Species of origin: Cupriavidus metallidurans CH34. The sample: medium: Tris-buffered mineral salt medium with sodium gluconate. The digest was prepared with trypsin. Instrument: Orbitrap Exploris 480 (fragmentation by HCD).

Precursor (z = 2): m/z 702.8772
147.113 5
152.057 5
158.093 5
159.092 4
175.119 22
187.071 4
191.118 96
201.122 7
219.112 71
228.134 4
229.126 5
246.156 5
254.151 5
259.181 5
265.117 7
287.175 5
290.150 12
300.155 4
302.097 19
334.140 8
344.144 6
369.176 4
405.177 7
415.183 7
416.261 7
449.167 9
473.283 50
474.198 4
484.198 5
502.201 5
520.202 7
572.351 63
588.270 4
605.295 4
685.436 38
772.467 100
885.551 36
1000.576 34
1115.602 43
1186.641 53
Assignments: y1-NH3 = 158.093, y1 = 175.119, int AD = 187.071, a2 = 191.118, int LS = 201.122, b2 = 219.112, int GGL = 228.134, y2-NH3 = 229.126, y2 = 246.156, b3 = 290.150, int ADD = 302.097, int FAD = 334.140, int DDL = 344.144, b4 = 405.177, int ADDL = 415.183, y4 = 416.261, int FADD = 449.167, y5 = 473.283, b5 = 520.202, y6 = 572.351, y7 = 685.436, y8 = 772.467, y9 = 885.551, y10 = 1000.576, y11 = 1115.602, y12 = 1186.641
Suggested sequence: AFADDLSIVGGLAR
Conf.: very high, 99%
Modifications: none
Elemental formula: C62H101N17O20
Monoisotopic mass: 1403.7409 Da
Explained intensity: 92%
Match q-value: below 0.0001
Protein match: Acetyl-coenzyme A carboxylase carboxyl transferase subunit alpha (accA, Q1LPF3)
Residues: 91-104
Observed mass: 1403.740 Da